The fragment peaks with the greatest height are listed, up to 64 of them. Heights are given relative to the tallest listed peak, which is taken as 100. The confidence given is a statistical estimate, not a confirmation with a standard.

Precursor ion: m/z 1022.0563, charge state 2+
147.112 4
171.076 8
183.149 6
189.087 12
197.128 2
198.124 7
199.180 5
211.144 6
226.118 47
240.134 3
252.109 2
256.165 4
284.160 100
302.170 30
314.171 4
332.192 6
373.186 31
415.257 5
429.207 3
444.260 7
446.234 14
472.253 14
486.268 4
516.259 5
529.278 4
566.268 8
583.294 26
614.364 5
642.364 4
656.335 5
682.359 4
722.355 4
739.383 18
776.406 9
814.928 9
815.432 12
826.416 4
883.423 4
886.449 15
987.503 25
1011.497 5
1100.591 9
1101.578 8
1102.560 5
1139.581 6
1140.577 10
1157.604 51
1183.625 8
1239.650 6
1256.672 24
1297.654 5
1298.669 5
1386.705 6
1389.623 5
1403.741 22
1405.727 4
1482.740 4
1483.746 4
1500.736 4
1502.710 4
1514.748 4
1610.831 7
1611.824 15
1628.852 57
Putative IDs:
#1 STILPQFVGLTFGVHNGQK: 99%
Monoisotopic mass: 2042.0949 Da
Share of listed intensity explained: 83%
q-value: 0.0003
Precursor neutral mass: 2042.098 Da
Residues whose order the peaks leave open: S1-T2, P5-Q6, G17-Q18
Fragment annotation: y1 = 147.11, y3 = 332.19, y4 = 446.23, y5 = 583.29, y6 = 682.36, y7 = 739.38, y8 = 886.45, y9 = 987.50, y10 = 1100.59, y11 = 1157.60, y12 = 1256.67, y13 = 1403.74, y15 = 1628.85, y15++ = 814.93, b2 = 189.09, b3 = 302.17, b4 = 415.26, y4-NH3 = 429.21, y5-NH3 = 566.27, y7-NH3 = 722.36, y11-NH3 = 1140.58, y12-NH3 = 1239.65, y13-NH3 = 1386.71, y15-H2O = 1610.83, y15-NH3 = 1611.82, b2-H2O = 171.08, b3-H2O = 284.16, internal LP-CO = 183.15, internal PQ-CO = 198.12, internal LP = 211.14, internal PQ = 226.12, internal HN = 252.11, internal PQF = 373.19, internal PQFV = 472.25, internal LPQF = 486.27, internal PQFVG = 529.28, internal PQFVGL = 642.36, y15++ isotope = 815.43

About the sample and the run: Derived from Hyphomicrobium sp. MC8b. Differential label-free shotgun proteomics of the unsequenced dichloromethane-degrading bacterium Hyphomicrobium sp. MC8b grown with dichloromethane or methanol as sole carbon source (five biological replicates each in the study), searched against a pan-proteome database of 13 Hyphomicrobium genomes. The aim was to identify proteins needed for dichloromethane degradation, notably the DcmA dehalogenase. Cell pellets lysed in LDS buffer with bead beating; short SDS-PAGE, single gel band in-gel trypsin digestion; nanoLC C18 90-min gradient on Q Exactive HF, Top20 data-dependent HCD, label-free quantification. The sample: strain: MC8b; material: cells; medium: mineral minimal medium; time: exponential phase; genome: PRJEB40967. The proteins underwent trypsin digestion. Acquisition was done on Q Exactive HF.